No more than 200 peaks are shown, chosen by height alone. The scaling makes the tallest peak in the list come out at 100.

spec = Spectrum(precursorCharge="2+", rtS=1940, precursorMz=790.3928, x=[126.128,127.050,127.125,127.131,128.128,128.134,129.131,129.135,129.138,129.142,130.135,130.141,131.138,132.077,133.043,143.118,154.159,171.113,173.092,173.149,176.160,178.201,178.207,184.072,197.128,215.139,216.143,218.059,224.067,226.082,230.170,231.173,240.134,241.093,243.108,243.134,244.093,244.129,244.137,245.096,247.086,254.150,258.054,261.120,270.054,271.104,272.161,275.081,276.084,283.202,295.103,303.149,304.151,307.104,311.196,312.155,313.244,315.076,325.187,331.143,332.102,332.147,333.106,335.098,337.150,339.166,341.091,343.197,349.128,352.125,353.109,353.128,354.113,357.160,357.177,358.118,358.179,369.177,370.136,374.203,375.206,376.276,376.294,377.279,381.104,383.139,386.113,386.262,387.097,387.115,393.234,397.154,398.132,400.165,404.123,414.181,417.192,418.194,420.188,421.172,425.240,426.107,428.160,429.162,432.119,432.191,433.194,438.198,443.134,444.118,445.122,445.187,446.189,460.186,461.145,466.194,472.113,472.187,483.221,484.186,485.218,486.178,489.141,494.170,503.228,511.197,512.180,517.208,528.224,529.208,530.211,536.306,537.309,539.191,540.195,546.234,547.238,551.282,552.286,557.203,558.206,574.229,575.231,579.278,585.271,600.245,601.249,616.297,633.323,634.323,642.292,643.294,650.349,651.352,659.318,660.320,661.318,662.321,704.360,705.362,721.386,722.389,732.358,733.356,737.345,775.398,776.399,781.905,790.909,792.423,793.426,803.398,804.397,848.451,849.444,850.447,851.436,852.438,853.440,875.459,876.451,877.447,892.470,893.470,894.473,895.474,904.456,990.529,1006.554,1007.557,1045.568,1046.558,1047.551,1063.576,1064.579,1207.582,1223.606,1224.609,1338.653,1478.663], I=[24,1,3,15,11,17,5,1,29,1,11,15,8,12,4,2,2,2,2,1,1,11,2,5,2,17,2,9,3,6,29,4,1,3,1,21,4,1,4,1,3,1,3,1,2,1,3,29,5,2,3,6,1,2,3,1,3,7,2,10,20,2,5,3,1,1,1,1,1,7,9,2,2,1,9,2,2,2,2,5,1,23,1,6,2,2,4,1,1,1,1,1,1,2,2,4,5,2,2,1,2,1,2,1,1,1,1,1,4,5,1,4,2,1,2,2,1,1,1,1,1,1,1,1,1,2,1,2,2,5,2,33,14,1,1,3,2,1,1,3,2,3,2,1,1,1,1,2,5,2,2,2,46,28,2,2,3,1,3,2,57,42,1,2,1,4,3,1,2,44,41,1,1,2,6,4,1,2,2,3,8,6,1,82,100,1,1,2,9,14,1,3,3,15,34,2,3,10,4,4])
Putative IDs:
#1 LENC[+57.0215]GITAANC[+57.0215]K[+229.1629] (confidence 99%)
Modifications: carbamidomethylation on C4, carbamidomethylation on C11 and a TMT 6/10/11-plex tag on K12; Error: +0.9 ppm; Share of listed intensity explained: 67%; Protein match: Ribonuclease inhibitor (Rnh1, Q91VI7); Location: 201-212
Explained peaks: reporter ion = 126.13, reporter ion = 127.13, reporter ion = 127.13, reporter ion = 128.13, reporter ion = 128.13, reporter ion = 129.13, reporter ion = 129.14, reporter ion = 129.14, reporter ion = 129.14, reporter ion = 130.14, reporter ion = 130.14, reporter ion = 131.14, imm(C(cam)) = 133.04, internal GI-CO = 143.12, internal GI = 171.11, internal TA = 173.09, a2 = 215.14, a2 isotope = 216.14, internal C[+57.0215]G = 218.06, internal EN-H2O = 226.08, tag ion = 230.17, tag ion isotope = 231.17, b2 = 243.13, internal EN = 244.09, internal TAA = 244.13, b2 isotope = 244.14, internal EN isotope = 245.10, internal NC[+57.0215]-CO = 247.09, internal GIT-H2O = 254.15, internal GIT = 272.16, internal NC[+57.0215] = 275.08, internal NC[+57.0215] isotope = 276.08, internal C[+57.0215]GI = 331.14, internal NC[+57.0215]G = 332.10, internal C[+57.0215]GI isotope = 332.15, internal NC[+57.0215]G isotope = 333.11, b3-H2O = 339.17, internal GITA = 343.20, b3 = 357.18, b3 isotope = 358.18, y1 = 376.28, y1 isotope = 377.28, internal ENC[+57.0215]-H2O = 386.11, internal ENC[+57.0215]-H2O isotope = 387.12, internal ENC[+57.0215] = 404.12, internal C[+57.0215]GIT = 432.19, internal NC[+57.0215]GI = 445.19, internal NC[+57.0215]GI isotope = 446.19, internal ENC[+57.0215]G = 461.15, b4 = 517.21, y2 = 536.31, y2 isotope = 537.31, a5 = 546.23, a5 isotope = 547.24, b5-NH3 = 557.20, b5-NH3 isotope = 558.21, b5 = 574.23, y3-NH3 = 633.32, y3-NH3 isotope = 634.32, y3 = 650.35, y3 isotope = 651.35, y4-NH3 = 704.36, y4 = 721.39, y4 isotope = 722.39, y5-NH3 = 775.40, y5-NH3 isotope = 776.40, y5 = 792.42, y5 isotope = 793.43, y6-H2O = 875.46, y6-NH3 = 876.45, y6-NH3 isotope = 877.45, y6 = 893.47, y7 = 1006.55, y8-H2O = 1045.57, y8-NH3 = 1046.56, y8 = 1063.58, y9 = 1223.61

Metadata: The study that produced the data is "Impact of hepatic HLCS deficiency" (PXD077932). Species: Mus musculus. The sample: run type: fraction series; material: liver; genotype: Hlcs floxed; time: 24 h fasted; tmt mix: eGFP-injected control and iCre-injected Hlcs liver knockout; fraction: 12. Peptides were generated by digestion with trypsin. Spectra from Orbitrap Fusion Lumos, fragmentation method HCD.